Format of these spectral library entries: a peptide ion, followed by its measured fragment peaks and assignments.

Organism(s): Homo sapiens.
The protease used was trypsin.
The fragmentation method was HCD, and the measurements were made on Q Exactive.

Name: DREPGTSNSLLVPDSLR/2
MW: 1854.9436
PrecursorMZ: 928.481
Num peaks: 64
101.071 159
102.056 68 Imm-E
110.072 119
112.087 65 Imm-R-NH3
120.081 486
129.102 327
130.087 101
136.076 206
147.113 194
171.077 90
172.073 66
175.119 542 y1
185.093 90 int. PD-CO
200.140 69
201.124 83 int. SL
213.087 71 int. PD
218.150 91
226.119 104
228.135 80
244.166 102
255.109 189 b2-NH3
272.136 152 b2
288.204 71 y2
300.121 67 int. PDS
319.141 71
320.126 105
337.151 191
373.182 151 a3
375.235 999 y3
384.154 73 b3-NH3
401.179 292 b3
404.216 78
408.225 104
436.225 136
517.304 122
570.290 247 y5-NH3
587.315 391 y5
686.387 87 y6
728.399 109 y14(2+)
799.472 86 y7
862.457 64 y16-NH3(2+)
870.967 707 y16(2+)
906.470 126
911.451 66
913.471 65
919.481 211 prec-H2O(2+)
919.970 349 prec-NH3(2+)
955.519 199
1026.557 95
1057.501 83 b10
1139.635 77
1140.636 81
1170.574 98 b11
1200.645 97 y11
1241.657 146 a12
1242.641 77
1269.649 256 b12
1366.685 81 b13
1401.742 89
1402.777 79
1455.777 282 y14
1457.751 64
1481.730 381 b14
1653.848 66
Probability: 99%

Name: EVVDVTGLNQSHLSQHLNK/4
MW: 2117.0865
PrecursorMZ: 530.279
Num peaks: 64
101.071 505 Imm-Q
102.055 216 a1
104.053 420
110.072 472 Imm-H
120.081 999
127.087 82
129.102 326 y1-H2O
130.068 167
130.086 119 y1-NH3
136.076 240
143.118 261
147.113 201 y1
156.102 79
159.076 97
169.097 45
173.128 214
175.090 421
175.119 407
183.113 371
187.108 677
200.103 216
201.123 904 a2
203.085 238
211.107 120 b2-H2O
215.102 417
226.117 77
229.118 254 b2
247.107 237
251.150 73
261.155 237 y2
265.118 410
271.140 82
288.202 193
293.112 83
310.174 88 b3-H2O
331.143 167
374.239 103 y3
379.197 47
390.209 99
417.243 205
420.732 307
425.204 148 b4-H2O
435.201 236
443.218 85 b4
503.258 144
511.299 90 y4
546.288 346
550.228 328
574.330 93
580.284 92
621.266 403
653.338 166 y11(2+)
659.373 400
702.380 96
726.386 94 y6
730.409 763
738.384 181 y13(2+)
768.332 367
788.910 144 y14(2+)
839.478 77 y7
841.447 188
858.467 483
929.508 216
930.498 115
Probability: 99%

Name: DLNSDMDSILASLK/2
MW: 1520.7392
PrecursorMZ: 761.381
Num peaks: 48
102.056 28
104.053 28 Imm-M
110.072 151
120.081 332
129.102 327 y1-H2O
130.086 42 y1-NH3
131.070 31
133.086 247
136.076 221
140.053 169
147.112 183 y1
167.055 44
173.128 33
175.119 31
177.112 53
183.114 85
184.097 32
201.124 999 a2
202.082 138 int. NS
227.084 48
228.134 48 int. LN
229.118 240 b2
251.151 43
254.151 33
255.144 38
260.196 44 y2
298.139 33 int. DSI-H2O
299.061 55
301.062 106
316.150 31 int. DSI
317.107 59 int. NSD
343.161 43 b3
347.229 165 y3
417.033 34
418.266 202 y4
431.127 39
441.144 36
510.177 33
531.351 204 y5
571.318 38
644.443 33 y6
731.462 116 y7
734.422 49
846.484 128 y8
847.498 147
977.526 138 y9
1092.561 98 y10
1179.577 116 y11
Probability: 99%

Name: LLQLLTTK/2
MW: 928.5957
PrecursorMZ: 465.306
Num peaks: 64
101.071 226 Imm-Q
102.055 60
110.072 212
120.081 660
129.102 999 y1-H2O
130.086 146 y1-NH3
136.076 872
141.102 83
147.113 287 y1
157.097 477
157.133 125
158.091 85
159.091 132
159.112 66
169.097 76
173.129 102
175.119 640
183.149 215
185.128 85
187.108 89
187.144 122
197.128 146
199.180 864 a2
201.123 77
211.144 105
214.154 111
215.139 127
224.138 70
225.124 61
227.175 221 b2
230.150 64 y2-H2O
242.150 256
244.165 86
248.114 370
248.160 243 y2
249.160 285
273.196 60
288.203 88
293.113 106
306.161 83
343.217 72 y6-H2O(2+)
345.216 97
349.208 393 y3
351.691 147
355.233 190 b3
359.241 85
458.235 100
462.292 201 y4
488.278 73
492.239 362
575.376 192 y5
587.389 109
603.308 97
605.323 311
651.345 247
685.435 91
686.409 216 y6-NH3
702.376 400
703.427 219
716.390 103
764.425 65
773.413 174
815.446 65
816.527 112
Probability: 99%

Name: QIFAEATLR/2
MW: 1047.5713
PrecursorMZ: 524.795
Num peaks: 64
101.071 68 a1
102.056 78 Imm-E
103.055 32
110.072 99
120.081 999 Imm-F
129.066 180
129.103 396
130.087 97
136.076 575
143.118 32
147.113 149
158.093 55 y1-NH3
159.092 64
169.134 82
170.061 42
173.093 33 int. AT
175.119 299 y1
185.092 31
185.165 48
186.124 29
187.108 31
187.144 73 int. TL-CO
191.118 102 int. FA-CO
196.145 579
197.129 311 int. TL-H2O
201.087 64 int. AE
201.124 29
204.135 35
214.155 447 a2
215.139 36 int. TL
218.151 94
219.113 73 int. FA
224.140 181 b2-H2O
225.123 27 b2-NH3
242.150 69 b2
244.165 30
249.160 270
251.103 173
258.146 32
271.177 61 y2-NH3
272.124 29 int. AEA
277.118 30
277.155 31
288.203 37 y2
343.209 37
348.157 49 int. FAE
367.199 44
371.207 42 b3-H2O
372.187 77
377.145 72
389.256 73 y3
448.219 30
460.289 297 y4
476.215 31
515.788 114 prec-H2O(2+)
546.292 45
571.325 72 y5-H2O
589.331 278 y5
660.368 419 y6
693.358 170
772.350 52
806.436 31
807.437 776 y7
920.513 34 y8
Probability: 99%